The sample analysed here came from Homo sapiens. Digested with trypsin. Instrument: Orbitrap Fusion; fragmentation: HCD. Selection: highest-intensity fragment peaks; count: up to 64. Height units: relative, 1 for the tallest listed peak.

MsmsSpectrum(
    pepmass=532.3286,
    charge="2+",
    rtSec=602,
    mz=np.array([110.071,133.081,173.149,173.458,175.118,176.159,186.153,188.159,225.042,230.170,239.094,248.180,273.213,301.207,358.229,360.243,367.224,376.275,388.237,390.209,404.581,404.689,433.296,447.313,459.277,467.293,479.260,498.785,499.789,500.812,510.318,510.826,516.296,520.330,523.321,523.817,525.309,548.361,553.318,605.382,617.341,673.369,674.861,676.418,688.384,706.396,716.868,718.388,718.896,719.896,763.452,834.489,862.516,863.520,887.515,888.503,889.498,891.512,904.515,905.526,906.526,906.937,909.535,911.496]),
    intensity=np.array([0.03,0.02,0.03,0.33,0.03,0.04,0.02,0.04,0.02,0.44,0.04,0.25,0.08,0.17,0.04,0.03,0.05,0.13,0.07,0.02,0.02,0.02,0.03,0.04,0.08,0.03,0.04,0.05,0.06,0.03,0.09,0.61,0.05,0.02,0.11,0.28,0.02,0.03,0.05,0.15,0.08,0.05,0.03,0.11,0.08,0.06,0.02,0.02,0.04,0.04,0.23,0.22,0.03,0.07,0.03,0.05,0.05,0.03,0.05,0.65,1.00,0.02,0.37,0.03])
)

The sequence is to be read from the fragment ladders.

The precursor appears at m/z 532.3286 with charge 2+; its neutral mass is 1062.643 Da.

The y series goes from the C-terminus, and its starting value is water plus a proton (19.018):
y1 376.275: +357.257 = K(+229.16)
y2 447.313: +71.038 = A
y3 548.361: +101.048 = T
y4 605.382: +57.021 = G
y5 676.418: +71.036 = A
y6 763.452: +87.034 = S
From the last y ion up to MH+: 300.20 = A with the terminal +229.16

With a proton (1.007) as the starting point, the b ladder from the N-terminus reads:
b1 301.207: +300.200 = A with the terminal +229.16
b2 388.237: +87.030 = S
b3 459.277: +71.040 = A
b4 516.296: +57.019 = G
b5 617.341: +101.045 = T
b6 688.384: +71.043 = A
The gap from the last b ion to the whole peptide (MH+, less water) is 357.26, which corresponds to K(+229.16)

The matched peptide is [TMT6plex]-ASAGTAK[TMT6plex], calculated mass 1062.644 Da.

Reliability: 99%
Annotation: 230.170 -> intact tag | 273.213 -> a1 | 301.207 -> b1 | 360.243 -> a2 | 376.275 -> y1 | 388.237 -> b2 | 447.313 -> y2 | 459.277 -> b3 | 516.296 -> b4 | 523.321 -> precursor-18^2+ | 523.817 -> precursor-17^2+ | 548.361 -> y3 | 605.382 -> y4 | 617.341 -> b5 | 676.418 -> y5 | 688.384 -> b6 | 763.452 -> y6